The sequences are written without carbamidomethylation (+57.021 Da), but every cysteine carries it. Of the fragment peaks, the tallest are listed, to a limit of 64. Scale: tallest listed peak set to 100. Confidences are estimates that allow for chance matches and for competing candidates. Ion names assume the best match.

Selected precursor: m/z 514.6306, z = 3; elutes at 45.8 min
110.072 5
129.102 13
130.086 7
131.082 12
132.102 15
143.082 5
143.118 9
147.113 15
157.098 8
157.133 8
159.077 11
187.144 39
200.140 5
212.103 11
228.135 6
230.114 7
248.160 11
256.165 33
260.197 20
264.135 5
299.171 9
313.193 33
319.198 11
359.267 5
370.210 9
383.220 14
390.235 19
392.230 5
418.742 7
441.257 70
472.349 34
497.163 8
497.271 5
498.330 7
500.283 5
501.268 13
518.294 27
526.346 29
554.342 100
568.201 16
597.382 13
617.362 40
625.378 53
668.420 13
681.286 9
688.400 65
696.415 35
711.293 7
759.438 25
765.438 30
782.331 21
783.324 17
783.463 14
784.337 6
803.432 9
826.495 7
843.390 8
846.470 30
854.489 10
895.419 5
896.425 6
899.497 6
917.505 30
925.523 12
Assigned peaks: 147.11 y1, 248.16 y2, 319.20 y3, 390.24 y4, 518.29 y5, 617.36 y6, 688.40 y7, 759.44 y8, 846.47 y9, 917.51 y10, 441.26 b4, 554.34 b5, 625.38 b6, 313.19 b6++, 696.42 b7, 392.23 b8++, 854.49 b9, 925.52 b10, 129.10 y1-H2O, 130.09 y1-NH3, 500.28 y5-H2O, 501.27 y5-NH3, 899.50 y10-H2O, 765.44 b8-H2O, 383.22 b8-H2O++, 418.74 b9-H2O++, 526.35 a5, 597.38 a6, 668.42 a7, 826.50 a9, 131.08 int(AS-CO), 143.08 int(AA), 159.08 int(AS), 200.14 int(LN-CO), 212.10 int(AAS-H2O), 228.14 int(LN), 230.11 int(AAS), 256.17 int(IAA), 299.17 int(NIA), 370.21 int(NIAA)
Peptide matches:
1. RGLNIAASAAVQAATK - very strong, 99%
Modified residues: none
Monoisotopic mass: 1540.8685 Da
Explained intensity: 75%
From protein: Receptor expression-enhancing protein 4 (REEP4, Q9H6H4)
Species: Homo sapiens
Measured neutral mass: 1540.870 Da

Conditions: Sample origin: Homo sapiens. Sample details: strain: U2OS; extract: His10-SUMO-2 conjugate purification (denaturing). The proteins were cleaved with trypsin. The spectra were recorded with HCD fragmentation.